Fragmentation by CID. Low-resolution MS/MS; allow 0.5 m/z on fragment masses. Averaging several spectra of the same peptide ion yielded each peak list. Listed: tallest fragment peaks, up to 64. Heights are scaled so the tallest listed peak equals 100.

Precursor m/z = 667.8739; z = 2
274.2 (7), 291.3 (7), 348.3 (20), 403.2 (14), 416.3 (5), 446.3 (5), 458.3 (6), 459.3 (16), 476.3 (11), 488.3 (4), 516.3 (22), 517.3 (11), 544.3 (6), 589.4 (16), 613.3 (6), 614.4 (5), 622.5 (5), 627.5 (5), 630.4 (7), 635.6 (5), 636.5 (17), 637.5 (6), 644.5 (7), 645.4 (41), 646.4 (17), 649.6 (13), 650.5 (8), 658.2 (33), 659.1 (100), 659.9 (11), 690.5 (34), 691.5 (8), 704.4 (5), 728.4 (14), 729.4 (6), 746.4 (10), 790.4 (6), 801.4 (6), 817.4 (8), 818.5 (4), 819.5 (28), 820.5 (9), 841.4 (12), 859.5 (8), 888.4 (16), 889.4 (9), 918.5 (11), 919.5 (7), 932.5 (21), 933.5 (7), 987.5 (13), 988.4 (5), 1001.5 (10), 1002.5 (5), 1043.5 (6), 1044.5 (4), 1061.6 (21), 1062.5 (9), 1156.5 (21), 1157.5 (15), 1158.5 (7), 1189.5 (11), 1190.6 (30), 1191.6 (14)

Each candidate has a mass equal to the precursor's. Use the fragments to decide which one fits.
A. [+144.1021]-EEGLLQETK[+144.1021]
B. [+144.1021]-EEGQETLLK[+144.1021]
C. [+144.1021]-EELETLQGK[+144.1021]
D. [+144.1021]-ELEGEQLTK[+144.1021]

Candidate C. In terms of matched b and y ions, the counts are 7 for A, 8 for B, 16 for C and 6 for D.

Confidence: secure
Explained peaks: 659.1 parent-H2O 2+, 645.4 b4, 690.5 y5, 819.5 y6, 516.3 b3, 1061.6 y8, 932.5 y7, 348.3 y2, 646.4 b4 13C, 459.3 y3-NH3, 589.4 y4, 728.4 b5-H2O, 403.2 b2, 987.5 b7, 841.4 b6-H2O, 476.3 y3, 746.4 b5, 1062.5 y8 13C, 820.5 y6 13C, 691.5 y5 13C, 859.5 b6, 933.5 y7 13C, 291.3 y1, 801.4 y6-H2O, 458.3 y3-H2O, 729.4 b5-H2O 13C, 1043.5 y8-H2O, 988.4 b7 13C, 488.3 a3